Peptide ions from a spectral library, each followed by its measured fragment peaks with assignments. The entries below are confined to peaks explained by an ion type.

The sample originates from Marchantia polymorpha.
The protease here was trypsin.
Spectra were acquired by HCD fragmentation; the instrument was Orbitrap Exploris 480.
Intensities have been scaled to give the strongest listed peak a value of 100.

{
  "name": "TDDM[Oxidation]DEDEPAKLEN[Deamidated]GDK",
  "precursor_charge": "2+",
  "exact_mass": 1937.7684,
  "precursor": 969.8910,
  "mz": [129.102,130.086,147.113,217.082,245.077,262.140,263.069,297.191,314.098,319.160,332.108,378.095,434.187,479.144,530.173,539.318,545.219,563.229,576.162,594.170,654.344,658.306,659.214,676.313,723.211,774.238,820.231,829.852,838.237,861.856,903.284,937.892,949.268,954.490,960.890,967.284,972.501,1083.534,1101.540,1198.556,1216.569,1327.609,1345.612,1442.620,1460.644,1505.597,1556.626,1620.622],
  "intensity": [26,14,30,14,7,15,14,20,13,61,51,16,60,13,12,18,10,36,11,18,16,10,11,45,7,11,10,17,17,18,10,70,8,23,10,10,100,19,30,7,33,9,22,9,23,10,9,12],
  "assignment": ["y1-H2O","y1-NH3","y1","b2","internal-DE","y2","internal-DM[Oxidation]","internal-PAK","b3-H2O","y3","b3","internal-DDM[Oxidation]","y4","b4","b5-CH4SO","internal-PAKLE","y5-H2O","y5","b5-H2O","b5","internal-PAKLEN[Deamidated]","y6-H2O","b6-CH4SO","y6","b6","b7-CH4SO","b7-H2O","y15-CH4SO++","b7","y15++","b8-CH4SO","parent-CH4SO++","b8-H2O","y9-H2O","parent-H2O++","b8","y9","y10-H2O","y10","y11-H2O","y11","y12-H2O","y12","y13-H2O","y13","b13","b14-CH4SO","b14"]
}
Confidence in the match: secure

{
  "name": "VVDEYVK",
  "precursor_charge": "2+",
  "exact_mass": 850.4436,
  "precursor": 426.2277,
  "mz": [129.102,130.086,136.075,147.113,171.149,187.107,199.144,215.102,217.082,228.170,235.143,245.076,246.181,263.139,265.117,293.113,314.170,344.145,374.170,390.129,392.180,408.139,409.244,417.718,443.212,507.207,520.275,538.286,578.278,606.275,635.301,636.289,653.313,752.381],
  "intensity": [17,11,33,27,100,2,16,7,5,4,7,44,29,3,3,6,2,18,1,2,2,43,18,2,2,17,5,16,2,2,1,3,71,42],
  "assignment": ["y1-H2O","y1-NH3","immonium Y","y1","a2","internal-VD-CO","b2","internal-VD","internal-DE-CO","y2-H2O","internal-YV-CO","internal-DE","y2","internal-YV","internal-EY-CO","internal-EY","b3","internal-VDE","internal-EYV-H2O","internal-DEY-H2O","internal-EYV","internal-DEY","y3","parent-NH3++","b4","internal-VDEY","y4-H2O","y4","a5","b5","y5-H2O","y5-NH3","y5","y6"]
}
Confidence in the match: secure

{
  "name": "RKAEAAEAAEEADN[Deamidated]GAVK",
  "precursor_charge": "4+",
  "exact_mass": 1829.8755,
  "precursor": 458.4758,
  "mz": [129.102,130.086,143.081,147.113,173.092,183.076,187.071,201.087,241.081,244.092,246.181,259.092,272.123,314.181,317.217,343.161,359.119,369.697,374.239,378.703,405.216,414.221,449.740,485.281,489.266,514.260,556.318,586.282,604.292,627.356,675.329,738.387,756.398,786.358,804.371,827.435,870.478,898.474,1027.515],
  "intensity": [34,22,22,47,21,11,8,46,21,18,25,11,21,18,10,10,14,16,47,38,19,100,33,13,75,25,19,9,83,35,49,11,38,12,22,38,9,27,12],
  "assignment": ["y1-H2O","y1-NH3","internal-AA","y1","internal-AE-CO","internal-AE-H2O","internal-AD","internal-AE","internal-EE-H2O","internal-N[Deamidated]GA","y2","internal-EE","internal-AEA","b6++","y3","internal-AEAA","internal-ADN[Deamidated]G","b7-H2O++","y4","b7++","b8-H2O++","b8++","b9++","b4","y5","b10++","b5","y6-H2O","y6","b6","y7","b7-H2O","b7","y8-H2O","y8","b8","a9","b9","b10"]
}
Confidence in the match: secure